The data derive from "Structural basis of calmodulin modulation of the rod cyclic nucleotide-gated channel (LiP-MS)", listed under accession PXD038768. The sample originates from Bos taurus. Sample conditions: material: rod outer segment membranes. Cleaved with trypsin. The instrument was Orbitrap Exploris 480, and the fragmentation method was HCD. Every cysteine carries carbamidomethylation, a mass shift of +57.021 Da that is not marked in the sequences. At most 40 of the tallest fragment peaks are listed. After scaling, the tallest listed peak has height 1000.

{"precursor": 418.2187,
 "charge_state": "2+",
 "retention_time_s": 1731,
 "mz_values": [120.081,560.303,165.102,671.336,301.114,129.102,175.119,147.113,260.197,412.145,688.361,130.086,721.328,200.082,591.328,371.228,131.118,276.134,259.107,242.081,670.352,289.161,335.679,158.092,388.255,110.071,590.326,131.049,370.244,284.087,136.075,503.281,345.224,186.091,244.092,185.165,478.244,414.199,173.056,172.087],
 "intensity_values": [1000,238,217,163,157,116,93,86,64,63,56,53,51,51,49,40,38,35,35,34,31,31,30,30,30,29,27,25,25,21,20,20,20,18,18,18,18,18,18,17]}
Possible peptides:
- FQGDQLK, 99%
Modified residues: none; Theoretical neutral mass: 834.4236 Da; Bonds covered: 6 of 6; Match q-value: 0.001; Protein: V-type proton ATPase 116 kDa subunit a 1 (ATP6V0A1, Q29466); Residues: 224-230; Cleavage: one end was not made by the enzyme; Stretches of unproven order: none
Assignments: 147.11 y1 +K | 260.20 y2 +L | 388.26 y3 +Q | 503.28 y4 +D | 560.30 y5 +G | 688.36 y6 +Q | 276.13 b2 +FQ | 129.10 y1-H2O | 130.09 y1-NH3 | 370.24 y3-H2O | 371.23 y3-NH3 | 670.35 y6-H2O | 671.34 y6-NH3 | 335.68 y6-H2O++ | 259.11 b2-NH3 | 173.06 int GD | 244.09 int DQ | 301.11 int QGD | 414.20 int GDQL | 120.08 F immonium